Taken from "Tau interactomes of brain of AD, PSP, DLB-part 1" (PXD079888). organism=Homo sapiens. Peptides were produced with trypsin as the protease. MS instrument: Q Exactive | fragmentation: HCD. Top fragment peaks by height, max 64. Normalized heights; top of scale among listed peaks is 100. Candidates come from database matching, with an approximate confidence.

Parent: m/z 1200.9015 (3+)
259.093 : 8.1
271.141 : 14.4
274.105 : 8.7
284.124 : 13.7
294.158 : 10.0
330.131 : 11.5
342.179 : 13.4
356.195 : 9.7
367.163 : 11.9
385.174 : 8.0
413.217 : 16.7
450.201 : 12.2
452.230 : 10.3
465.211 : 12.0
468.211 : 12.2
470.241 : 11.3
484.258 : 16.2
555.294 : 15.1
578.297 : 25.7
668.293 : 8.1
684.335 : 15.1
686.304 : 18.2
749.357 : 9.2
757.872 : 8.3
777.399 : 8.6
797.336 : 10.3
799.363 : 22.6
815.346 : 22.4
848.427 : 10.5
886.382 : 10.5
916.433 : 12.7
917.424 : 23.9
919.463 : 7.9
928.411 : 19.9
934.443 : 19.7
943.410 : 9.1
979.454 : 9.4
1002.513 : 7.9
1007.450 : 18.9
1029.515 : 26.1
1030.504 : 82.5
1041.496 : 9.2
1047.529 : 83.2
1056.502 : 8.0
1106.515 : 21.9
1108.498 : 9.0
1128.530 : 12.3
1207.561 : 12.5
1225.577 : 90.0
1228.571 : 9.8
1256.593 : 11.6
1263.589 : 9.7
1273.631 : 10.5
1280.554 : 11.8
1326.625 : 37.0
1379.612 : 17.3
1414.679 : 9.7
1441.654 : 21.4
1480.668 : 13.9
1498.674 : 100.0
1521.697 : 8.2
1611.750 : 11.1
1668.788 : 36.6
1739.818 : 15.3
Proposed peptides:
1. QAAAQPHTEIPEGTTAEEAGIGDTPSLEDEAAGHVT (99%)
Monoisotopic mass: 3599.6500 Da
Cleavages seen: 22 of 35
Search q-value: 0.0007
Protein's organism: Homo sapiens
Specificity: one end was not made by the enzyme
Order taken from the database: Q1-A3, P6-E9, P11-E12, G13-E18, H34-T36
Ions assigned:
| m/z | ion |
|---|---|
| 259.093 | int EE |
| 271.141 | b3 |
| 274.105 | int GDT |
| 284.124 | int PEG |
| 294.158 | int GHV |
| 330.131 | int AEE |
| 342.179 | b4 |
| 356.195 | y3 |
| 385.174 | int PEGT |
| 413.217 | y4 |
| 452.230 | b5-H2O |
| 465.211 | int PHTE |
| 470.241 | b5 |
| 484.258 | y5 |
| 555.294 | y6 |
| 578.297 | int PHTEI |
| 684.335 | y7 |
| 757.872 | b15-H2O++ |
| 799.363 | y8 |
| 916.433 | b9-H2O |
| 917.424 | b9-NH3 |
| 928.411 | y9 |
| 934.443 | b9 |
| 1029.515 | b10-H2O |
| 1030.504 | b10-NH3 |
| 1041.496 | y10 |
| 1047.529 | b10 |
| 1128.530 | y11 |
| 1207.561 | y12-H2O |
| 1225.577 | y12 |
| 1228.571 | b25-NH3++ |
| 1256.593 | b12-NH3 |
| 1273.631 | b12 |
| 1326.625 | y13 |
| 1414.679 | b14-NH3 |
| 1441.654 | y14 |
| 1480.668 | y15-H2O |
| 1498.674 | y15 |
| 1611.750 | y16 |
| 1668.788 | y17 |
| 1739.818 | y18 |